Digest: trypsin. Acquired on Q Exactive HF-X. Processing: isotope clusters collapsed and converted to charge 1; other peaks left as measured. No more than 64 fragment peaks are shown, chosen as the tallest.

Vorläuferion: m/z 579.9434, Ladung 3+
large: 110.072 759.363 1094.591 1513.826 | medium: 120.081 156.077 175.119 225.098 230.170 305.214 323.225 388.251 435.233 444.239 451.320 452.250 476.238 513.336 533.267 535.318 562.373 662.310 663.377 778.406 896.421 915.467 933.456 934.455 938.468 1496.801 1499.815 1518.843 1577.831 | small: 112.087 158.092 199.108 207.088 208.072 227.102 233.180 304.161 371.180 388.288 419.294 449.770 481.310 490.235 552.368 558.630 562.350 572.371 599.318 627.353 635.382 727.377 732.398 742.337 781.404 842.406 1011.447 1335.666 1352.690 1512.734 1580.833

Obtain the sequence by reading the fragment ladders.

Precursor m/z 579.9434 at 3+ works out to 1736.808 Da neutral mass.

The y ladder begins at 19.018 (water plus a proton) and is read from the C-terminus:
y1 175.119: +156.101 = R
y2 304.161: +129.042 = E
y4 533.267: +229.106 = a gap that fits Q + T (order open)
y5 662.310: +129.043 = E
y6 759.363: +97.053 = P
y7 896.421: +137.058 = H
y8 1011.447: +115.026 = possibly D
MH+ minus the last y ion: 726.37 = an unassigned stretch

b ladder (N-terminus first), start = proton (1.007):
b1 452.250: +451.243 = M(+15.99) with the terminal +304.21
b2 599.318: +147.068 = F
b3 727.377: +128.059 = Q
b4 842.406: +115.029 = possibly D

What the steps support is (tmtpro)-M(ox)FQ{115.029}HPE{229.106}ER; they leave the rest open.

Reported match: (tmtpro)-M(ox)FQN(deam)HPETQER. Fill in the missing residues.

N(deam) accounts for the 115.029 gap (calc. 115.027).
TQ accounts for the 229.106 gap (calc. 229.106).
The whole peptide comes to 1736.811 Da, against 1736.808 measured.

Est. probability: 0.99
Fragment matches: imm H (110.072) | imm R-NH3 (112.087) | imm F (120.081) | y1-NH3 (158.092) | y1 (175.119) | PE-CO internal (199.108) | PE internal (227.102) | y2 (304.161) | cleaved tag (305.214) | y6-H2O++ (371.180) | b1 (452.250) | b5++ (490.235) | y4 (533.267) | b2-CH4SO (535.318) | b2 (599.318) | y5 (662.310) | b3-CH4SO (663.377) | b3 (727.377) | y6-NH3 (742.337) | y6 (759.363) | b4-CH4SO (778.406) | b4 (842.406) | y7 (896.421) | b5-CH4SO (915.467) | y8 (1011.447)